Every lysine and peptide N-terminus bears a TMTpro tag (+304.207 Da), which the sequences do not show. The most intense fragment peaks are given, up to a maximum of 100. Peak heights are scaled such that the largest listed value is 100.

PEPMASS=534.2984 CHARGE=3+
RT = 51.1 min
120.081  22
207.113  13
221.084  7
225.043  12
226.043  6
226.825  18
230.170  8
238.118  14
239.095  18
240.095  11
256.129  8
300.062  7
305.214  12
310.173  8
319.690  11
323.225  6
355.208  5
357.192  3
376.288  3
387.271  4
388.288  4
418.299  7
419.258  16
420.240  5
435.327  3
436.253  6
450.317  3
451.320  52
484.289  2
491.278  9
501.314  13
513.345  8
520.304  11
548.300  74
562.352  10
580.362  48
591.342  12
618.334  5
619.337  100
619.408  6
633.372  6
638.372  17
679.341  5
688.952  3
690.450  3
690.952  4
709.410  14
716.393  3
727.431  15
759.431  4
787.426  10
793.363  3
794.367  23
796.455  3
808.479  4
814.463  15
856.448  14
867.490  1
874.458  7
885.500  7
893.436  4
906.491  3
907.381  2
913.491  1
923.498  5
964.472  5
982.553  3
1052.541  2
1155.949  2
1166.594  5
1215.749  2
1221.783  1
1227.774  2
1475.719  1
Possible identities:
1. NEAPASFEK (99%)
Mods: only the fixed ones
Chemical formula: C59[13C]14H115N13[15N]4O22
Precursor mass error: -1.2 ppm
Matched intensity: 58%
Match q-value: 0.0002
Stretches of unproven order: none
Peak identities: imm F (120.081), internal PAS-H2O (238.118), internal PAS (256.129), tag ion (305.214), b1 (419.258), y1 (451.320), a2 (520.304), b2 (548.300), y2-H2O (562.352), y2 (580.362), a3 (591.342), b3 (619.337), b4 (716.393), y3 (727.431), a5 (759.431), b5 (787.426), y4-H2O (796.455), y4 (814.463), b6-H2O (856.448), y5-H2O (867.490), b6 (874.458), y5 (885.500), y6 (982.553)
Likely interfering peptide: MNEDVAHNVLR, 3+, precursor 534.62. Ions: y3 (387.271), y4 (501.314), y5 (638.372), b3 (679.341), y6 (709.410), b4 (794.367), y7 (808.479), b5 (893.436), b6 (964.472), y10 (1166.594)

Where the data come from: Proteins were subjected to digestion with trypsin. The peptides were measured on Orbitrap Fusion Lumos.